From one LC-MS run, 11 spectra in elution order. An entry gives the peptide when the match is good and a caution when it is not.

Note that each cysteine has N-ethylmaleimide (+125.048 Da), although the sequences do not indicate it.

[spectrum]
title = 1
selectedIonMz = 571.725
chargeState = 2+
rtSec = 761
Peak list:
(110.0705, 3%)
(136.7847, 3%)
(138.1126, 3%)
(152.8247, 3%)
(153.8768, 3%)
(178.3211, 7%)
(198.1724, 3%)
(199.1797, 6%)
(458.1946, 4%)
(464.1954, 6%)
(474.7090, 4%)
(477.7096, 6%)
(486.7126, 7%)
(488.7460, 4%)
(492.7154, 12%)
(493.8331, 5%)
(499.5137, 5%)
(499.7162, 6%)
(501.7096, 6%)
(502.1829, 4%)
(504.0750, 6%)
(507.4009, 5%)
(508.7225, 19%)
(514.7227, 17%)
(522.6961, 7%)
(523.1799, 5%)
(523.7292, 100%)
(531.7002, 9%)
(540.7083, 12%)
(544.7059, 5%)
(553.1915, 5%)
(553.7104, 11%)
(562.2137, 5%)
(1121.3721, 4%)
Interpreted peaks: no assignments
Peptide: no peptide assigned

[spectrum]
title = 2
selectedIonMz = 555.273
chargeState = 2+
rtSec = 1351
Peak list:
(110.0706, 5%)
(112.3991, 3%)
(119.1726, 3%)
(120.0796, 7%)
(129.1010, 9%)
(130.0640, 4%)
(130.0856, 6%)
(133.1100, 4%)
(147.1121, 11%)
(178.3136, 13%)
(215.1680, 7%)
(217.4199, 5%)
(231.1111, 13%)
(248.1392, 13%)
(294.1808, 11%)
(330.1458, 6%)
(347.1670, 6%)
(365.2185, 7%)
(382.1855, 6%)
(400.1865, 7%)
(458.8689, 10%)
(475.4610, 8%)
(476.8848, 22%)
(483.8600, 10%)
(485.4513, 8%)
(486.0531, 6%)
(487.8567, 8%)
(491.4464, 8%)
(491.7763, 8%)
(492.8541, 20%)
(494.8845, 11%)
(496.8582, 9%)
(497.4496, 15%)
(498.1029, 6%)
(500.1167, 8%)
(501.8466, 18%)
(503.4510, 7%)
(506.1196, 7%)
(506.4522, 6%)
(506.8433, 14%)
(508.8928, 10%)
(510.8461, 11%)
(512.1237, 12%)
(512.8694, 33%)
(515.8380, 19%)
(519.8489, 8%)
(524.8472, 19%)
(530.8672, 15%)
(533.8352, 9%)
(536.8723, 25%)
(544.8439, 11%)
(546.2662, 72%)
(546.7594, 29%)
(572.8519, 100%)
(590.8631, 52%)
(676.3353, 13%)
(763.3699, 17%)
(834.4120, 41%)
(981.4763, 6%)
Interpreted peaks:
- y1, 147.11
- y2, 294.18
- y3, 365.22
- y6, 676.34
- y7, 763.37
- y7++, 382.19
- y8, 834.41
- y9, 981.48
- b3, 347.17
- y1-H2O, 129.10
- y1-NH3, 130.09
- b3-NH3, 330.15
- a2, 248.14
- precursor-H2O++, 546.27
- precursor-NH3++, 546.76
- H immonium, 110.07
- F immonium, 120.08
Peptide: QFASSSHAFK
Reliability: highly likely

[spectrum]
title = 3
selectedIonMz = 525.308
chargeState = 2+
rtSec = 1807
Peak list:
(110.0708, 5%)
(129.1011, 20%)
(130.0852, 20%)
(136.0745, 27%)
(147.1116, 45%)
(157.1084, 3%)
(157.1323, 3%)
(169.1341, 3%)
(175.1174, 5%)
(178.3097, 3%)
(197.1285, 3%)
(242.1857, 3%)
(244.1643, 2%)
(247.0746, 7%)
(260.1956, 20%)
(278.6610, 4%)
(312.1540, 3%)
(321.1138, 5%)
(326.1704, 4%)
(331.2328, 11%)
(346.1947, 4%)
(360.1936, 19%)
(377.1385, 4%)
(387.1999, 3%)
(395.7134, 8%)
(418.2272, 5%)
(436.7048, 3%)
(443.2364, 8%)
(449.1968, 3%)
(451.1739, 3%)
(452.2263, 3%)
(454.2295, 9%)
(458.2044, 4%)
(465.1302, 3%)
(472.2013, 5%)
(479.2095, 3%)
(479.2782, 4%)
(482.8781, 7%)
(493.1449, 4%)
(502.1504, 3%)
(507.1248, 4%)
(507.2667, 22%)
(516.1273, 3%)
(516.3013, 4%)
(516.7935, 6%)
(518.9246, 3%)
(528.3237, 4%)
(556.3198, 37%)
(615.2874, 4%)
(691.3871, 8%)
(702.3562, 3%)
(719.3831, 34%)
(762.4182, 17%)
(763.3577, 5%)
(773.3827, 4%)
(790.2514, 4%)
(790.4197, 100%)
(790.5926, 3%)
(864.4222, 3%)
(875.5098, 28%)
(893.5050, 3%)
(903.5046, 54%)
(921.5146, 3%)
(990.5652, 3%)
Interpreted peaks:
- y1, 147.11
- y2, 260.20
- y3, 331.23
- y8, 893.51
- b4, 443.24
- b5, 556.32
- b5++, 278.66
- b6, 719.38
- b6++, 360.19
- b7, 790.42
- b7++, 395.71
- b8, 903.50
- y1-H2O, 129.10
- y1-NH3, 130.09
- y2-H2O, 242.19
- y8-H2O, 875.51
- b6-NH3, 702.36
- b7-NH3, 773.38
- b7-NH3++, 387.20
- a5, 528.32
- a6, 691.39
- precursor-H2O++, 516.30
- precursor-NH3++, 516.79
- Y immonium, 136.07
Peptide: RSAQLYAIK
Reliability: highly likely

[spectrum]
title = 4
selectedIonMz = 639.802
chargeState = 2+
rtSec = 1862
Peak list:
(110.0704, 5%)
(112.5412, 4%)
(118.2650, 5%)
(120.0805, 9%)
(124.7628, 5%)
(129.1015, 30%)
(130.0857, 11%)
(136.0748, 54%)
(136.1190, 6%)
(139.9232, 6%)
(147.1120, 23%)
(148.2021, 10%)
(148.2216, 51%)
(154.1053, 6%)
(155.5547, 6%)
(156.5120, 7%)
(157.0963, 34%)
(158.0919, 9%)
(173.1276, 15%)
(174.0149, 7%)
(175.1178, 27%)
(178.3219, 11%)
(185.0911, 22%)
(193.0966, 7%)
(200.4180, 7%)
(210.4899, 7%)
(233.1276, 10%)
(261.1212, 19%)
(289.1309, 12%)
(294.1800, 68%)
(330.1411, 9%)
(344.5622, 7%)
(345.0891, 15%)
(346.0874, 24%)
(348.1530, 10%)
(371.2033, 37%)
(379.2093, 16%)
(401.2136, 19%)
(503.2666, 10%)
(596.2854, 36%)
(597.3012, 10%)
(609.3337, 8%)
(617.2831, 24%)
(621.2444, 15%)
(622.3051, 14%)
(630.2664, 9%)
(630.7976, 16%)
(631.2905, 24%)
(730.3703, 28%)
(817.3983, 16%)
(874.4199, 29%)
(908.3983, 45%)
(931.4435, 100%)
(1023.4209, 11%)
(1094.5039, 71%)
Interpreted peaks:
- y1, 175.12
- y3, 401.21
- y5, 617.28
- y6, 730.37
- y7, 817.40
- y8, 874.42
- y9, 931.44
- y10, 1094.50
- y11++, 596.29
- b2, 185.09
- b3, 348.15
- y1-NH3, 158.09
- b3-H2O, 330.14
- a2, 157.10
- precursor-H2O++, 630.80
- precursor-NH3++, 631.29
- internal-PY-CO, 233.13
- internal-PY, 261.12
- Y immonium, 136.07
Peptide: SPYGGSISEPER
Reliability: almost certain

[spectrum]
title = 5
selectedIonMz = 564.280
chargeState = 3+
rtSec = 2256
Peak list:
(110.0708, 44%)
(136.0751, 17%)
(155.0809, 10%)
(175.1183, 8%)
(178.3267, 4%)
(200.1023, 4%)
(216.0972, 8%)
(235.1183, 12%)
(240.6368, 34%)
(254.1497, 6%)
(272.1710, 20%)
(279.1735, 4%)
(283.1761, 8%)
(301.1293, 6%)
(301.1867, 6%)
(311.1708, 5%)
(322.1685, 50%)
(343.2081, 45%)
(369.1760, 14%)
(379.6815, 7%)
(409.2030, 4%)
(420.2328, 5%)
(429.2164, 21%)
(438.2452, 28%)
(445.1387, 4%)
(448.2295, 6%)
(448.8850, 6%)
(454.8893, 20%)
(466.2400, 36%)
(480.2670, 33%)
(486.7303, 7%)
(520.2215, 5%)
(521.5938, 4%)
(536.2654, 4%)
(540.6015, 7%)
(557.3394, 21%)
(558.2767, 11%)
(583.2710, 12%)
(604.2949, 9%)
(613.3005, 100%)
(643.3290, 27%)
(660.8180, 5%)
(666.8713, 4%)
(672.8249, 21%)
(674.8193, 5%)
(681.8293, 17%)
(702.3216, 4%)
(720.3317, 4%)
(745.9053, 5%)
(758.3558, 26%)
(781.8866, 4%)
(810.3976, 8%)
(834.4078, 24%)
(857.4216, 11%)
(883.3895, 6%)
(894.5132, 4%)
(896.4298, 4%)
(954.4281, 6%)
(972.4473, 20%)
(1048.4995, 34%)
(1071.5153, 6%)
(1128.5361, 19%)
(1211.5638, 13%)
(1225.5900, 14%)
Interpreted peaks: no assignments
Peptide: no confident match

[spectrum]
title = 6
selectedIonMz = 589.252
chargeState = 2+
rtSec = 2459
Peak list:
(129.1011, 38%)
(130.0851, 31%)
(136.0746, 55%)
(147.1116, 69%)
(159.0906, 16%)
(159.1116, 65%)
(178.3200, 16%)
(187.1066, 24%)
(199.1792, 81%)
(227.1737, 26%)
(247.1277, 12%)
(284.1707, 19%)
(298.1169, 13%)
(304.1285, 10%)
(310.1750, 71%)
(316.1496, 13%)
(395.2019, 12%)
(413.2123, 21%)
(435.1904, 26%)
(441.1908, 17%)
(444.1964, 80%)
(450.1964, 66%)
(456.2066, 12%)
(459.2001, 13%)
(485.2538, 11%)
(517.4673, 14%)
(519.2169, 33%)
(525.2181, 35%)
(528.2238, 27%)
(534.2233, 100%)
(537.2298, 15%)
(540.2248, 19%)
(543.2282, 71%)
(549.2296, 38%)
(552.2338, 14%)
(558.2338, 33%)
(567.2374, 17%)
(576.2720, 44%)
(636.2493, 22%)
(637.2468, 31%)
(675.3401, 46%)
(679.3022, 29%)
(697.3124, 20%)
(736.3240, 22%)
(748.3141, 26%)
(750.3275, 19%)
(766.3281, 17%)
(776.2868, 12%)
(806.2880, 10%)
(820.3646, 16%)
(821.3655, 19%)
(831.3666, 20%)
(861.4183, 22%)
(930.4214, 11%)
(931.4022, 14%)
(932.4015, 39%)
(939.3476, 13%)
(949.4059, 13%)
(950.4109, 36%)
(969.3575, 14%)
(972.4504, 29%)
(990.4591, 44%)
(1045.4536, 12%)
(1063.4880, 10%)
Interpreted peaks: no assignments
Peptide: not identified

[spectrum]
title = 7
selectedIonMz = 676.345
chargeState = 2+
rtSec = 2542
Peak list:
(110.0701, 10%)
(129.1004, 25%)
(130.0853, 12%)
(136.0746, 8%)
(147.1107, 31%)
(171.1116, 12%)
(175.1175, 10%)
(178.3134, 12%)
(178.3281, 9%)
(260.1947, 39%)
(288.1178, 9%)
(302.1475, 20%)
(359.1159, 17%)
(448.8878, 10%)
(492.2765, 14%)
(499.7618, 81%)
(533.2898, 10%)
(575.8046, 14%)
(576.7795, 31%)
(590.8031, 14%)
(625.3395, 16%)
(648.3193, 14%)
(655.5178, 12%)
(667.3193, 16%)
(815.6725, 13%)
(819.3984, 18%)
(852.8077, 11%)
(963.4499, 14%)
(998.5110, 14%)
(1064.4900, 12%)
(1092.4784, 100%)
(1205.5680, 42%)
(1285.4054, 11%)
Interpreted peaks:
- y1, 147.11
- y2, 260.19
- y5, 533.29
- y6, 648.32
- y9, 998.51
- y9++, 499.76
- b7, 819.40
- b9, 963.45
- b10, 1092.48
- b11, 1205.57
- y1-H2O, 129.10
- y1-NH3, 130.09
- a10, 1064.49
Peptide: [Gln->pyro-Glu]-QIEPPRDSGELK
Reliability: highly likely
Taxon: Rhodotorula toruloides

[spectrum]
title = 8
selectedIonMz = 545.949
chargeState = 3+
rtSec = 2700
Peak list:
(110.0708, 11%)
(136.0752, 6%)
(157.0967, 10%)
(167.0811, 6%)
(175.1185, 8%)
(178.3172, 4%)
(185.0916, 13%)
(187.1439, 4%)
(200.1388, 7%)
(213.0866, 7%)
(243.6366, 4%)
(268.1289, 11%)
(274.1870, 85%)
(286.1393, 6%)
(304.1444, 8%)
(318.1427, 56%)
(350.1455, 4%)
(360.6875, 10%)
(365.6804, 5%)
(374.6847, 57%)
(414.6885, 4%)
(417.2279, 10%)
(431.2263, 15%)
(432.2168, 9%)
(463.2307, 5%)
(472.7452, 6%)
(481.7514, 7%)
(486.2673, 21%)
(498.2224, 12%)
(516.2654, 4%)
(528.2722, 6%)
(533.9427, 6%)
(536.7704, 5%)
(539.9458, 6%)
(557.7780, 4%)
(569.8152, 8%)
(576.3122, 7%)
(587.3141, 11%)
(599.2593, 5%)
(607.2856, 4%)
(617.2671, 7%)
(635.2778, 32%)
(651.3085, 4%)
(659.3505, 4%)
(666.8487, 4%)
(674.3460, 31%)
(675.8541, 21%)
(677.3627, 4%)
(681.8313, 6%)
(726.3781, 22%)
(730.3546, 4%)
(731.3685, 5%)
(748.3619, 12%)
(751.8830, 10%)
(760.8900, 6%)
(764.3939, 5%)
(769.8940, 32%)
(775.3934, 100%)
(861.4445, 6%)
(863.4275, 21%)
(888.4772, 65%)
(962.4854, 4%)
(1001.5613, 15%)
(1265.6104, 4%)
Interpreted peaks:
- y1, 175.12
- y2, 274.19
- y4, 486.27
- y4++, 243.64
- y5, 587.31
- y6, 674.35
- y7, 775.39
- y8, 888.48
- y9, 1001.56
- y10++, 569.82
- y12++, 675.85
- y13++, 726.38
- y14++, 769.89
- b2, 185.09
- b3, 286.14
- b5, 498.22
- b6, 635.28
- b6++, 318.14
- b7, 748.36
- b7++, 374.68
- b8, 861.44
- b8++, 431.23
- b9, 962.49
- b9++, 481.75
- b13++, 681.83
- b14++, 731.37
- y12-H2O++, 666.85
- y14-H2O++, 760.89
- b2-H2O, 167.08
- b3-H2O, 268.13
- b6-H2O, 617.27
- b7-H2O, 730.35
- b7-H2O++, 365.68
- b9-H2O++, 472.75
- b10-H2O++, 516.27
- a2, 157.10
- a6, 607.29
- precursor-H2O+++, 539.95
- internal-PD, 213.09
- internal-PDH, 350.15
- internal-PDHL, 463.23
- internal-PDHLI, 576.31
- internal-PDHLIT, 677.36
- H immonium, 110.07
Peptide: PSTPDHLITSTPDVR
Reliability: highly likely

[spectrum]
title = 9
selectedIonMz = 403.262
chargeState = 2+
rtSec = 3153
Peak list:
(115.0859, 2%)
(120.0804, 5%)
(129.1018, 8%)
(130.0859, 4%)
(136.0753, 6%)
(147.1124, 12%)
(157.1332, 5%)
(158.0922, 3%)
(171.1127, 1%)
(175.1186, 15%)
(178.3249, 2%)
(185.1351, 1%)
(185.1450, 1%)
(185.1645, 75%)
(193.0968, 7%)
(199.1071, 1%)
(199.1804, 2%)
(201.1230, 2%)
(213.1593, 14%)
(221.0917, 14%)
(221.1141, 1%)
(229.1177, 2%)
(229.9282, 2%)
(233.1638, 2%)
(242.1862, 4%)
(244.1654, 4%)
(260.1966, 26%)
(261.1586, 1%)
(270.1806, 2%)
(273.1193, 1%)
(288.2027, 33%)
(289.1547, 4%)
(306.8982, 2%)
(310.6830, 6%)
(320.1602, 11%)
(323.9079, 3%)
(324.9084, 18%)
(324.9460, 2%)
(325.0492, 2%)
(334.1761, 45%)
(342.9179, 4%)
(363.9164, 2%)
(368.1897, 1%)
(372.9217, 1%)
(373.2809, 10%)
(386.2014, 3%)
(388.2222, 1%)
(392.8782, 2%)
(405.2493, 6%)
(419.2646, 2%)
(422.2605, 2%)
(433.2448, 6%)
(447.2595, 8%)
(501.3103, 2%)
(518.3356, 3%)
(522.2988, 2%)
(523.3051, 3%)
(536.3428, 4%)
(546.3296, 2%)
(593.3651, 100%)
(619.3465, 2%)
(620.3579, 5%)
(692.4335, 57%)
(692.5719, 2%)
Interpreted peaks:
- y1, 147.11
- y2, 260.20
- y3, 373.28
- y4, 536.34
- y5, 593.37
- y6, 692.43
- b2, 213.16
- b3, 270.18
- b4, 433.24
- b5, 546.33
- y1-H2O, 129.10
- y1-NH3, 130.09
- y4-H2O, 518.34
- a2, 185.16
- a3, 242.19
- a4, 405.25
- internal-GY-CO, 193.10
- internal-GY, 221.09
- internal-VGY, 320.16
- internal-GYL, 334.18
- internal-GYLL, 447.26
- Y immonium, 136.08
Peptide: IVGYLLK
Reliability: highly likely

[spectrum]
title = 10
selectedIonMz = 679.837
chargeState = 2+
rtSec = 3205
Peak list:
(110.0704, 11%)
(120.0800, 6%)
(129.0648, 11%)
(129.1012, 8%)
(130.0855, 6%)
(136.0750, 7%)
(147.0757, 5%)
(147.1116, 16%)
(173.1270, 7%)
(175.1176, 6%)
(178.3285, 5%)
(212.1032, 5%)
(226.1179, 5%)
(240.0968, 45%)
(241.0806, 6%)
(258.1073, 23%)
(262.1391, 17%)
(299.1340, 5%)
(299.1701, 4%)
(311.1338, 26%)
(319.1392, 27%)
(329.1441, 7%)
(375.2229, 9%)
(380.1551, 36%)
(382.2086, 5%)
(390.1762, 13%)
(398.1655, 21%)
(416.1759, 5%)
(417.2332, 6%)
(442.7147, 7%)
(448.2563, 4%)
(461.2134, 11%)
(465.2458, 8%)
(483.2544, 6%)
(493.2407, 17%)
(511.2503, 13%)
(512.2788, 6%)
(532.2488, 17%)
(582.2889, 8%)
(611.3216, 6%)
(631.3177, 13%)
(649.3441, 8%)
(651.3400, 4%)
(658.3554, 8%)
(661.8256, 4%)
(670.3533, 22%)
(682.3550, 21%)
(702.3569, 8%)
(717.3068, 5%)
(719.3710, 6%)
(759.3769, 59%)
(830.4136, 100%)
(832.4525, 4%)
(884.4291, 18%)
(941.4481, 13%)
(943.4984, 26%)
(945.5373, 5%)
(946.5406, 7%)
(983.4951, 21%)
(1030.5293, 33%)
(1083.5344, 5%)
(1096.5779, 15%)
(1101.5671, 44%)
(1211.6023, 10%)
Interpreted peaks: no assignments
Peptide: unknown

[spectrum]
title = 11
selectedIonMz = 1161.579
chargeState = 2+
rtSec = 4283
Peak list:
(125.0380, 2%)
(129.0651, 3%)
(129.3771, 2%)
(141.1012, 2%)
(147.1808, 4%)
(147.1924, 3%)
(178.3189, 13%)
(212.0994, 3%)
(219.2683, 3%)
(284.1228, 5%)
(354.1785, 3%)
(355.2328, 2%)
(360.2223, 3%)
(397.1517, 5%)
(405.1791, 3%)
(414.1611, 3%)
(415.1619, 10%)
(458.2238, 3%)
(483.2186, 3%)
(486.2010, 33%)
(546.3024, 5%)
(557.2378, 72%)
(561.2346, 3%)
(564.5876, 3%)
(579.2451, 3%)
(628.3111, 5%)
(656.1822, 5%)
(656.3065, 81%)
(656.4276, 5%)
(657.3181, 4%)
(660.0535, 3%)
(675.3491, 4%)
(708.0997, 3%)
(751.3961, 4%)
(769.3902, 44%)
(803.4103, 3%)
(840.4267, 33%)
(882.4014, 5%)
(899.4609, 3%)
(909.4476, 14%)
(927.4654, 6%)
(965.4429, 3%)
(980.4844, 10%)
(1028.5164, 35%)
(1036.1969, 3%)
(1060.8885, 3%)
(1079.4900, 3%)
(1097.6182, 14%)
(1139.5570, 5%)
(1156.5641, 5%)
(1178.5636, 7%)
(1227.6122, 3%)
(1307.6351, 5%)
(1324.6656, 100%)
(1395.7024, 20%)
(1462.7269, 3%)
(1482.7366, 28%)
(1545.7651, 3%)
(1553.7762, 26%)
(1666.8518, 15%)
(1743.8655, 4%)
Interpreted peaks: no assignments
Peptide: unassigned

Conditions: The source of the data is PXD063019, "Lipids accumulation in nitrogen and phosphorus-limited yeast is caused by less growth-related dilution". Species listed for the study: Yarrowia lipolytica and Rhodotorula toruloides. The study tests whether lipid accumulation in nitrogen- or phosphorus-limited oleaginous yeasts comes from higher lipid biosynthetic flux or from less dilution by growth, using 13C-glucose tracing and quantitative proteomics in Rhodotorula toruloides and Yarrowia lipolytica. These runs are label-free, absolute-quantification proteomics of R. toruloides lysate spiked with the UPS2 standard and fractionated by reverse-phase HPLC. The sample: strain: IFO0880; material: cells; method: label-free data-dependent acquisition, Orbitrap Fusion Lumos. The proteins were cleaved with trypsin. Precursor fragmentation: HCD.